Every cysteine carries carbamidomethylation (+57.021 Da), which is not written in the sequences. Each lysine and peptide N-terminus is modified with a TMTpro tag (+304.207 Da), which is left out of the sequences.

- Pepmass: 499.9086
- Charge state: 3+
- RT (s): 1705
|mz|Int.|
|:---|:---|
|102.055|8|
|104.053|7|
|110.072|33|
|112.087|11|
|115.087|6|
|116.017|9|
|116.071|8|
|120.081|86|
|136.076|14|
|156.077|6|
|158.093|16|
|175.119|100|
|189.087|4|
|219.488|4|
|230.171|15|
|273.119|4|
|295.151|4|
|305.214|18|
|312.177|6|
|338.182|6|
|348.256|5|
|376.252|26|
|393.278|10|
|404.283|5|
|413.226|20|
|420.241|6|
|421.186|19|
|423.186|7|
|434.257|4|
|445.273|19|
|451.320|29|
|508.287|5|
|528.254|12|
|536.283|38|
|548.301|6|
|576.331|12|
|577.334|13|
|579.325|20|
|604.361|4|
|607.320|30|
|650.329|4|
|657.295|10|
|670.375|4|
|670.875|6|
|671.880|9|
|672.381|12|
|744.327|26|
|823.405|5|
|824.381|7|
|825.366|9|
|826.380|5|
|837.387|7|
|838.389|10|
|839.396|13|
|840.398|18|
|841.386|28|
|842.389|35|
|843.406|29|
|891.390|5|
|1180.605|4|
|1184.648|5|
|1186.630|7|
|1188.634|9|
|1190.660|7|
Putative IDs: {"ACAFSEDTHR": "firm"}
PTMs: only the fixed ones; Precursor error: +2.5 ppm; Intensity explained: 52%; Bonds covered: 9 of 9; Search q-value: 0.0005; From protein: Serine-threonine kinase receptor-associated protein (XIW1, Q9XI22); Protein positions: 102-111; Species: Arabidopsis thaliana; Observed mass: 1496.704 Da
Peak assignments: Imm-E (102.055), Imm-H (110.072), Imm-R-NH3 (112.087), Imm-F (120.081), y1-NH3 (158.093), y1 (175.119), y2-NH3 (295.151), whole tag (305.214), y2 (312.177), a1 (348.256), b1 (376.252), y3 (413.226), a2 (508.287), y4 (528.254), b2 (536.283), a3 (579.325), b3 (607.320), y5 (657.295), y6 (744.327), b5-H2O (823.405), y7 (891.390)

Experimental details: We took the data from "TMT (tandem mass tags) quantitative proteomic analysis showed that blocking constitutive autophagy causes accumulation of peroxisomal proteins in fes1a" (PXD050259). The biological material was derived from Arabidopsis thaliana. The digestion used trypsin. Note that the data were acquired on Q Exactive HF with HCD fragmentation.